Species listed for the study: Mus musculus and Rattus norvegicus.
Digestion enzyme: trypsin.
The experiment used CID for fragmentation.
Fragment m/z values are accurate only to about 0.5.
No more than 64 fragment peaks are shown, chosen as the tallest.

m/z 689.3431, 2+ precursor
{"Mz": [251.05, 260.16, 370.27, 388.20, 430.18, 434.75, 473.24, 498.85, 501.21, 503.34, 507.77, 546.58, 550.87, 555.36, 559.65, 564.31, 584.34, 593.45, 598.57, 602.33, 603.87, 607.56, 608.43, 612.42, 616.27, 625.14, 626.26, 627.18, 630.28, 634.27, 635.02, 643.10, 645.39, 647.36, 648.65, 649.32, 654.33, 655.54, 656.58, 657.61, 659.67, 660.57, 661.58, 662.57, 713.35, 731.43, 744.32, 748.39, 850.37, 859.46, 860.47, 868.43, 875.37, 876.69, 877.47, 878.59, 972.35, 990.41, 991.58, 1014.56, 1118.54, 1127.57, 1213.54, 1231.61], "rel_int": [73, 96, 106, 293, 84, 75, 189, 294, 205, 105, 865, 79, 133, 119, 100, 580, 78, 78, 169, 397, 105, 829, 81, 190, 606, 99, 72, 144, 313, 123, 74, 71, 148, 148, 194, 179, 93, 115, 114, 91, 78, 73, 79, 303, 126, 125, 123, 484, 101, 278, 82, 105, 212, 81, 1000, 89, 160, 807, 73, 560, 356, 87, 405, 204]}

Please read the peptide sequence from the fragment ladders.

The precursor at m/z 689.3431, charge 2+, has a neutral mass of 1376.672 Da.

y series from the C-terminal end, starting value H2O + H+ (19.018):
y2 260.16: +241.14 = perhaps K/Q + L/I (order unknown)
y3 388.20: +128.04 = K/Q
y4 503.34: +115.14 = D
y5 634.27: +130.93 = M
y6 748.39: +114.12 = N
y7 877.47: +129.08 = E
y8 1014.56: +137.09 = H
y9 1127.57: +113.01 = L/I
Whole peptide (MH+) minus the last y ion: 250.11 = perhaps H + L/I, or S + Y (order unknown)

Here is the b series, read from the N-terminus and starting from a proton (1.007):
b2 251.05: +250.04 = perhaps H + L/I, or S + Y (order unknown)
b4 501.21: +250.16 = perhaps H + L/I, or S + Y (order unknown)
b5 630.28: +129.07 = E
b6 744.32: +114.04 = N
b7 875.37: +131.05 = M
b8 990.41: +115.04 = D
b9 1118.54: +128.13 = K/Q
b10 1231.61: +113.07 = L/I
The last b ion falls 128.06 short of MH+ minus water, which corresponds to K/Q

Together the steps give (250.04 Da)LHENMD(K/Q)L(K/Q), with each open stretch written as its mass. Mass does not tell L from I, so L stands for either.

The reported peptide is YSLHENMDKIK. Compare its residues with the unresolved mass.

YS weighs 250.095, for the gap of 250.04.
Whole peptide: calculated 1376.676 Da, measured 1376.672.

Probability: 0.99
Explained peaks:
  260.16 y2
  388.20 y3
  503.34 y4
  634.27 y5
  748.39 y6
  877.47 y7
  1014.56 y8
  507.77 y8²⁺
  1127.57 y9
  564.31 y9²⁺
  251.05 b2
  501.21 b4
  630.28 b5
  744.32 b6
  875.37 b7
  990.41 b8
  1118.54 b9
  1231.61 b10
  616.27 b10²⁺
  370.27 y3-H2O
  731.43 y6-NH3
  859.46 y7-H2O
  972.35 b8-H2O
  1213.54 b10-H2O
  473.24 a4
  860.47 y7-H2O isotope
  878.59 y7 isotope
  991.58 b8 isotope